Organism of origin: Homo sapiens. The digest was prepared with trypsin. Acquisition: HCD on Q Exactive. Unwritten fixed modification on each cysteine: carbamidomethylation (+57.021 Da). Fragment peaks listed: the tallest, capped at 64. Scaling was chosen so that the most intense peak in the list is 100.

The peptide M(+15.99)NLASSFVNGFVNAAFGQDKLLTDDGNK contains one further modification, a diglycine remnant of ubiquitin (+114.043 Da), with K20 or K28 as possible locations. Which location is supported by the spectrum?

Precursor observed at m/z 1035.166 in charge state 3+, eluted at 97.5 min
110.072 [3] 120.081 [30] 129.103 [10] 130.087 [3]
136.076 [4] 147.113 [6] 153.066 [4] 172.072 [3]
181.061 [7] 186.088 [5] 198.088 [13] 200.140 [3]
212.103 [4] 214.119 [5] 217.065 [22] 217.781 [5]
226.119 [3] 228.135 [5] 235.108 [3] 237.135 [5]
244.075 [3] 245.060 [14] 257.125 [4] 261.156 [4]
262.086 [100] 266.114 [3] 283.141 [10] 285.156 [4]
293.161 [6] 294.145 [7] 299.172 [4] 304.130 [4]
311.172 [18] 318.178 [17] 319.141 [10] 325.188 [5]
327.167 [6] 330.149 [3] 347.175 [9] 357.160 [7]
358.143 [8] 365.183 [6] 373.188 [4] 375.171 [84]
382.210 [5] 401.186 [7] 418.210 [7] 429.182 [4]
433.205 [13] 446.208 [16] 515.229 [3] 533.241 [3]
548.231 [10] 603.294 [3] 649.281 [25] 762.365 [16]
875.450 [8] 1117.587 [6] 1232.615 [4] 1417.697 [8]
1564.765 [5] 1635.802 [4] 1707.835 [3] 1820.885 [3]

K20 is the modified position, so the peptide reads M(+15.99)NLASSFVNGFVNAAFGQDK(+114.04)LLTDDGNK. Judged by y3+ at 318.178, y6+ at 649.281 and y7+ at 762.365, the fit is to K20 and not to K28.

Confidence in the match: 98%
What each peak is:
- y1+, 147.113
- y2+, 261.156
- y3+, 318.178
- y4+, 433.205
- y5+, 548.231
- y6+, 649.281
- y7+, 762.365
- y8+, 875.450
- y9+, 1117.587
- y10+, 1232.615
- y12+, 1417.697
- y13+, 1564.765
- y14+, 1635.802
- y16+, 1820.885
- b2+, 262.086
- b3+, 375.171
- b4+, 446.208
- b5+, 533.241
- y1-H2O+, 129.103
- y1-NH3+, 130.087
- b2-CH4SO+, 198.088
- b2-H2O+, 244.075
- b2-NH3+, 245.060
- b3-CH4SO+, 311.172
- b3-H2O+, 357.160
- b3-NH3+, 358.143
- b4-CH4SO+, 382.210
- b4-NH3+, 429.182
- b5-H2O+, 515.229
- a3+, 347.175
- a4+, 418.210
- internal-NG, 172.072
- internal-NA, 186.088
- internal-NL-CO, 200.140
- internal-VN, 214.119
- internal-NL, 228.135
- internal-SF, 235.108
- internal-NAA, 257.125
- internal-VNA, 285.156
- internal-NLA, 299.172
- internal-NGF, 319.141
- immonium F, 120.081